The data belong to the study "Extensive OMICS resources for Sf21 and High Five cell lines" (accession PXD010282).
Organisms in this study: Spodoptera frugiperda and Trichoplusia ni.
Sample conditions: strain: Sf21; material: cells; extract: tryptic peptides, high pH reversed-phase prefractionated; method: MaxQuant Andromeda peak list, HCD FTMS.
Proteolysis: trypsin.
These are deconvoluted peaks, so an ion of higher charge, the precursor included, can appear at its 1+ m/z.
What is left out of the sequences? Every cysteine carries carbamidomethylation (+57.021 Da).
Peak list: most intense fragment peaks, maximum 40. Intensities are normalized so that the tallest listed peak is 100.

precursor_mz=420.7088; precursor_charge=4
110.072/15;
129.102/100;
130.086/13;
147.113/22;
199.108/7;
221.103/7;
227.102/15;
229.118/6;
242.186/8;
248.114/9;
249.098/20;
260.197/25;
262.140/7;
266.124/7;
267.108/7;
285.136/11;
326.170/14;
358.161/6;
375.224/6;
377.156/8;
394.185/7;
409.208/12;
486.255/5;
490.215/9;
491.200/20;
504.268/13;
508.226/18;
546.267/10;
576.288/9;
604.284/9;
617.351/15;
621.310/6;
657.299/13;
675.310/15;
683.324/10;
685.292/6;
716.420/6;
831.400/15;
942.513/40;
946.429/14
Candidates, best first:
1) QHQNLLDGVEHFDK, probability 0.99
Modified residues: none
Molecular formula: C73H110N22O24
Matched intensity: 66%
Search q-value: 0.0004
Order taken from the database: Q1-H2, G8-V9
Fragment assignments: Imm-H = 110.072, y1-H2O = 129.102, y1-NH3 = 130.086, y1 = 147.113, int LD = 229.118, b2-H2O = 248.114, b2-NH3 = 249.098, y2 = 262.140, b2 = 266.124, int EH = 267.108, int HF = 285.136, b3-NH3 = 377.156, b3 = 394.185, y3 = 409.208, b4-H2O = 490.215, b4-NH3 = 491.200, b4 = 508.226, y4 = 546.267, b5-NH3 = 604.284, b5 = 621.310, y5-H2O = 657.299, y5 = 675.310, y7 = 831.400, y8 = 946.429